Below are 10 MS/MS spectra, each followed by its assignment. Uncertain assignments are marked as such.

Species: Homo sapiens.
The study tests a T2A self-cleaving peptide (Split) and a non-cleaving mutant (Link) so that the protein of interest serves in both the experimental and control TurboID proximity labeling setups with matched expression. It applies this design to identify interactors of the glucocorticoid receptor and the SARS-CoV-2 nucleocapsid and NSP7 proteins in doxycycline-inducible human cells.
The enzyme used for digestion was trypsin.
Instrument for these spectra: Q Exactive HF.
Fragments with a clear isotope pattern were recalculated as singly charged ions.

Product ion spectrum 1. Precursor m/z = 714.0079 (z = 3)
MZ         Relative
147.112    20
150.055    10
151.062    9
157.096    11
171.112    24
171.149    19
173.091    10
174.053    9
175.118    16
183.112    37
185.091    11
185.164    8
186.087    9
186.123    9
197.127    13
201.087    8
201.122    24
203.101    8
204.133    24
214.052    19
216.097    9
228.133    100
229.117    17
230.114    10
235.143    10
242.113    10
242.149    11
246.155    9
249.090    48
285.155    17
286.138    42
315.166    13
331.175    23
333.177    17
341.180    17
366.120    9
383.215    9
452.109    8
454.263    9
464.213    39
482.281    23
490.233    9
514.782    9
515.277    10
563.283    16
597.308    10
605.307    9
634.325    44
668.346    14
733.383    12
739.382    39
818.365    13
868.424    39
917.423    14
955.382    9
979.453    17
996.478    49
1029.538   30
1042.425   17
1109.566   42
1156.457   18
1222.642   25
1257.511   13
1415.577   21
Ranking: {"GAVVGIDLGTTNSC[+119.0041]VAVMEGK": "40%", "something else": "60%"}
Assigned peaks: 147.112 y1; 204.133 y2; 333.177 y3; 464.213 y4; 563.283 y5; 634.325 y6; 733.383 y7; 955.382 y8; 1042.425 y9; 1156.457 y10; 1257.511 y11; 1415.577 y13; 228.133 b3; 186.123 y2-H2O; 315.166 y3-H2O; 286.138 GID internal

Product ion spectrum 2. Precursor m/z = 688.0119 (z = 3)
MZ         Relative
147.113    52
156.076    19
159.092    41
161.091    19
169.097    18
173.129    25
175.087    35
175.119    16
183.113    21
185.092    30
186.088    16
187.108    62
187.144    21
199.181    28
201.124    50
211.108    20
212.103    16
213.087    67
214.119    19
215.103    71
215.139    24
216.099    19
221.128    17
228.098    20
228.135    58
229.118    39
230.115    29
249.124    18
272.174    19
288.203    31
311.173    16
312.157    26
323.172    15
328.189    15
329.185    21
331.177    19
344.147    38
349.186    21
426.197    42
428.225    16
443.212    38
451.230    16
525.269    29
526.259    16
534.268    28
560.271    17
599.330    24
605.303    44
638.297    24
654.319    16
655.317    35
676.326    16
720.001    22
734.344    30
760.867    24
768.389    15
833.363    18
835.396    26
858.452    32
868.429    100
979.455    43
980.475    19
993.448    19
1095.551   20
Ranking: {"VDIDVPDVNVQGPDW(ox)HLK": "65%", "something else": "35%"}
Assigned peaks: 147.113 y1; 599.330 y4; 868.429 y7; 1095.551 y9; 605.303 y10^2+; 760.867 y13^2+; 215.103 b2; 328.189 b3; 443.212 b4; 979.455 y8-NH3; 187.108 a2; 312.157 DVP internal; 344.147 DID internal; 426.197 PDVN internal; 525.269 PDVNV internal; 159.092 imm. W

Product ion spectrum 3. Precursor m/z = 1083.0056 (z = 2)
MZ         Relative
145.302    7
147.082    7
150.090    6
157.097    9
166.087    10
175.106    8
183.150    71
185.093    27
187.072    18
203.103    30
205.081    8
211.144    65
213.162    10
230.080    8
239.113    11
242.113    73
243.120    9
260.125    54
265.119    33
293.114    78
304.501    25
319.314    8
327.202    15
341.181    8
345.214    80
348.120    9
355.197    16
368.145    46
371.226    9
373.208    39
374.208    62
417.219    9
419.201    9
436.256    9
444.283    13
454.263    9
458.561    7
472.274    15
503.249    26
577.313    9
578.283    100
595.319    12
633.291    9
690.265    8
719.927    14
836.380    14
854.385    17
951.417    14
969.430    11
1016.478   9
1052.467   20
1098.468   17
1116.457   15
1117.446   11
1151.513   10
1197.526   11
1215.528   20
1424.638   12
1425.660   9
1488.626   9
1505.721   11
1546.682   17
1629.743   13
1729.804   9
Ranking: {"TTGIVM(ox)DSGDGVTHTVPIYEG": "90%"}
Formula: C92H145N23O35S
Cleavages seen: 7 of 20
Assigned peaks: 205.081 y2; 368.145 y3; 578.283 y5; 203.103 b2; 260.125 b3; 373.208 b4; 472.274 b5; 187.072 y2-H2O; 1629.743 y16-CH4SO; 185.093 b2-H2O; 242.113 b3-H2O; 355.197 b4-H2O; 454.263 b5-H2O; 175.106 a2; 345.214 a4; 444.283 a5; 371.226 TGIV internal; 374.208 PIY internal; 417.219 GIVM(ox) internal; 503.249 PIYE internal

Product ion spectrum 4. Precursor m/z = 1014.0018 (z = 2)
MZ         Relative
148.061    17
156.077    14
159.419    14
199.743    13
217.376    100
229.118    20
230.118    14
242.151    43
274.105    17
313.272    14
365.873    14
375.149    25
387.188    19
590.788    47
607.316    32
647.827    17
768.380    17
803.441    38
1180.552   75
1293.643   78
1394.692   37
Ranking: {"LQVEHPVTEM(ox)ITGTDLVE": "90%"}
Formula: C87H143N21O32S
Cleavages seen: 7 of 17
Assigned peaks: 148.061 y1; 242.151 b2; 607.316 b5; 803.441 b7; 1180.552 b10; 590.788 b10^2+; 1293.643 b11; 1394.692 b12; 229.118 y2-H2O; 768.380 b14-NH3^2+; 274.105 GTD internal; 375.149 TGTD internal; 387.188 GTDL internal

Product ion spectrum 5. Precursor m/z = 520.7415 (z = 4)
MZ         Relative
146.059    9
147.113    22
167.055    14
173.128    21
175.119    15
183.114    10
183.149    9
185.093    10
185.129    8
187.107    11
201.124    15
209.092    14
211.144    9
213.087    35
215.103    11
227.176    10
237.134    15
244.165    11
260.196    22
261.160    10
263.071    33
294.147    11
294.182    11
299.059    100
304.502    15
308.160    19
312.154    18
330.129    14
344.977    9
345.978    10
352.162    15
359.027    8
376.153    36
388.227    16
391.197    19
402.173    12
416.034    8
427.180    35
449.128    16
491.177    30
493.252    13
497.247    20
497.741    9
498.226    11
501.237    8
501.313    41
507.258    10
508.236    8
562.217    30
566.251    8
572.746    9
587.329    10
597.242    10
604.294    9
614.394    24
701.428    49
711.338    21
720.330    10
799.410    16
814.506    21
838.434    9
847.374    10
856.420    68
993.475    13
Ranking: {"M(ox)DIDAPDVDVHGPDW(kyn)HLK": "85%", "something else": "15%"}
Formula: C90H134N24O31S
Cleavages seen: 12 of 17
Assigned peaks: 147.113 y1; 260.196 y2; 587.329 y4; 799.410 y6; 856.420 y7; 993.475 y8; 497.247 y8^2+; 604.294 y10^2+; 711.338 y12^2+; 263.071 b2; 376.153 b3; 491.177 b4; 562.217 b5; 391.197 y6-H2O^2+; 838.434 y7-H2O; 312.154 b3-CH4SO; 427.180 b4-CH4SO; 330.129 DVD internal; 352.162 DVH internal

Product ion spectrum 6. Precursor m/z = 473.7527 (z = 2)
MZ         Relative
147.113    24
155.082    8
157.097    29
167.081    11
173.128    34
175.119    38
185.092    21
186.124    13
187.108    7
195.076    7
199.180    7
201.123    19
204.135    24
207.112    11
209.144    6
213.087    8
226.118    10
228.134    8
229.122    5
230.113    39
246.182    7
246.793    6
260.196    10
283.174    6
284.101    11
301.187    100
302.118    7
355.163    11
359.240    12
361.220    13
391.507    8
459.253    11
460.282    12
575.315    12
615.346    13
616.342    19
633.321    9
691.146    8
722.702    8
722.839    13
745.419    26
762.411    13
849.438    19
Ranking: {"PSFGVSAPGK": "99%"}
Formula: C43H67N11O13
Cleavages seen: 7 of 9
Assigned peaks: 147.113 y1; 204.135 y2; 301.187 y3; 459.253 y5; 615.346 y7; 762.411 y8; 849.438 y9; 185.092 b2; 186.124 y2-H2O; 187.108 y2-NH3; 283.174 y3-H2O; 167.081 b2-H2O; 157.097 a2; 226.118 APG internal

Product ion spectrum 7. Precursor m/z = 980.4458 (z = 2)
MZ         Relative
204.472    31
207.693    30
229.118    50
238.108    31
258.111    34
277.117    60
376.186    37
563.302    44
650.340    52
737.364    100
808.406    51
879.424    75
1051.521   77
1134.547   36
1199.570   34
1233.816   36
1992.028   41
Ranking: {"LDFEQEM(ox)ATAASSSSLEK": "90%"}
Formula: C81H130N20O34S
Cleavages seen: 7 of 17
Assigned peaks: 563.302 y5; 650.340 y6; 737.364 y7; 808.406 y8; 1051.521 y11; 229.118 b2; 376.186 b3; 277.117 FE internal

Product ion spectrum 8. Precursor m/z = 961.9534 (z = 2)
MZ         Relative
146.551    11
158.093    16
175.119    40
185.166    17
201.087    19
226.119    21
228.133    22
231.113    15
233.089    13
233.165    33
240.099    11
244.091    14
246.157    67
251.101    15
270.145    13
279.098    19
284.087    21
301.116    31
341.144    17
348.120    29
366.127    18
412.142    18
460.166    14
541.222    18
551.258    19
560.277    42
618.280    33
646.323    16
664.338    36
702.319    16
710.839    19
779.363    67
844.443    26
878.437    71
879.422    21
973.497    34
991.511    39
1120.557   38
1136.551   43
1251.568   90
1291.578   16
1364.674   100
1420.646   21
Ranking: no reliable match

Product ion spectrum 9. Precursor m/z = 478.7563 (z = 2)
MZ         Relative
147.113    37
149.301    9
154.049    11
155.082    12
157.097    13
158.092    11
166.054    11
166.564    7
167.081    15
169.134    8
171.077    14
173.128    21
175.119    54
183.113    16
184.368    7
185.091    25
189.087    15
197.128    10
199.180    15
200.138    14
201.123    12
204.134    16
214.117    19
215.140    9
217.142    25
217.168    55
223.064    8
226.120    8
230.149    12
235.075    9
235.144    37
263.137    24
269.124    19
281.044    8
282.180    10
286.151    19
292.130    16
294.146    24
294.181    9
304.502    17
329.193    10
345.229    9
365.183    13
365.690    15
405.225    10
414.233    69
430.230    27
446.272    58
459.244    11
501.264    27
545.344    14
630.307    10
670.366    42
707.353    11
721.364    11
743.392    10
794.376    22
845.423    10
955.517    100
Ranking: {"VNLEAPEGK": "90%"}
Formula: C41H69N11O15
Cleavages seen: 6 of 8
Assigned peaks: 147.113 y1; 204.134 y2; 430.230 y4; 501.264 y5; 630.307 y6; 743.392 y7; 214.117 b2

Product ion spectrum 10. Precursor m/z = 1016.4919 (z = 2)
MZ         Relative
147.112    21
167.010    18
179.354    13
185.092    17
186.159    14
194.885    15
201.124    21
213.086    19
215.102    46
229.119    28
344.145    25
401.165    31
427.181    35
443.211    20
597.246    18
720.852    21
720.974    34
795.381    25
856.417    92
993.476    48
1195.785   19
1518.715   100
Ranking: {"VDIDAPDVDVHGPDW(kyn)HLK": "35%", "something else": "65%"}
Assigned peaks: 147.112 y1; 856.417 y7; 993.476 y8; 1518.715 y13; 795.381 y14^2+; 215.102 b2; 443.211 b4; 213.086 PD internal; 427.181 PDVD internal